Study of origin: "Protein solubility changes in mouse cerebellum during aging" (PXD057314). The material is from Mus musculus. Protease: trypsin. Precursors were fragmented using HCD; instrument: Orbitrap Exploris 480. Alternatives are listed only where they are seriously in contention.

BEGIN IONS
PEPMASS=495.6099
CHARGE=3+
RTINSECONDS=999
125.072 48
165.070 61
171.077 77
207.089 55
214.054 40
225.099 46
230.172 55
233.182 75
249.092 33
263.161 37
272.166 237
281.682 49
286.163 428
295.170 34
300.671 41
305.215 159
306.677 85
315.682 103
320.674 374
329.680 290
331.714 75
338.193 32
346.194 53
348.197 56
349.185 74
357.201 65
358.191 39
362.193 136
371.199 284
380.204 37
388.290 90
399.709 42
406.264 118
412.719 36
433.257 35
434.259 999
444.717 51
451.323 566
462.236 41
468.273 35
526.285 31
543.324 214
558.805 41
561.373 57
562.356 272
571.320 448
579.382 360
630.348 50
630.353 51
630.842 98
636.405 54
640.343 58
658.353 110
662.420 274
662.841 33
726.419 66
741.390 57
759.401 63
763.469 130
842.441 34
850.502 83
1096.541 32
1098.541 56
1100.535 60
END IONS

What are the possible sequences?
(tmtpro)-EHSTM(ox)QK(tmtpro), probability 0.99

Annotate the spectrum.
{"b1": 434.259, "y1": 451.323, "b2": 571.320, "b2++": 286.163, "b3-H2O++": 320.674, "y2": 579.382, "b3++": 329.680, "b4-H2O++": 371.199, "y3-CH4SO": 662.420, "y2-NH3": 562.356, "a2": 543.324, "tag ion": 305.215, "y4-CH4SO": 763.469, "a1": 406.264, "b3": 658.353, "y5-CH4SO": 850.502, "y3": 726.419, "b4": 759.401, "b3-H2O": 640.343, "b4-H2O": 741.390, "y2-H2O": 561.373, "int(HS-H2O)": 207.089, "b5-H2O++": 444.717, "a3": 630.353, "y2-NH3++": 281.682, "int(HS)": 225.099, "b4++": 380.204, "b5-CH4SO": 842.441, "int(TM(ox))": 249.092, "y6++": 526.285}

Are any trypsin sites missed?
It has none.

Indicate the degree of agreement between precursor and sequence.
The error is +8.7 ppm, given a calculated m/z of 495.6056.

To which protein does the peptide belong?
1-phosphatidylinositol 4,5-bisphosphate phosphodiesterase (Plcb4, Q91UZ1), residues 949 to 955.